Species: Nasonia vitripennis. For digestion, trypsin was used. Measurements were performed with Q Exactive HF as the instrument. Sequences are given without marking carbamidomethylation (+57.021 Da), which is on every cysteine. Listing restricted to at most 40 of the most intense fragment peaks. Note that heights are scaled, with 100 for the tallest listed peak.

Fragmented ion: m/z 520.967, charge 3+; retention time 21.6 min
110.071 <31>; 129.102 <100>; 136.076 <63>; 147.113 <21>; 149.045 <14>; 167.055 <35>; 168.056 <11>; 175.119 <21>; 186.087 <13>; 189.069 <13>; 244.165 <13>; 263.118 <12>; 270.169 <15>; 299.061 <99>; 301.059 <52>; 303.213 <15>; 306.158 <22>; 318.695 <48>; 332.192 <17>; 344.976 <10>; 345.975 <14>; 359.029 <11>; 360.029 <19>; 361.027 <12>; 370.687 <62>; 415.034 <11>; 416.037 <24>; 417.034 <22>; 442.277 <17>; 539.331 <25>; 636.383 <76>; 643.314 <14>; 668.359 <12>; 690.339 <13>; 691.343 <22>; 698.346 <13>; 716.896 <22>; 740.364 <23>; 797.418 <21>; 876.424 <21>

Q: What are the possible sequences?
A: KPTANGEVKPPPIGR (0.99)

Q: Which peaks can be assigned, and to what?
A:
- 175.119: y1
- 270.169: y5^2
- 318.695: y6^2
- 442.277: y4
- 539.331: y5
- 636.383: y6
- 698.346: b7
- 716.896: y14^2
- 797.418: b8

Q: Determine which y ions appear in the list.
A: y1, y4, y5, y6 and y14.

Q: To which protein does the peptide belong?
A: PPM-type phosphatase domain-containing protein (A0A7M7G8C3), residues 1636 to 1650.

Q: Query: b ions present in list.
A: b7 and b8.

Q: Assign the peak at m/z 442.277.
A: Peak at m/z 442.277, assigned y4: the last 4 residues (PIGR), charge 1+.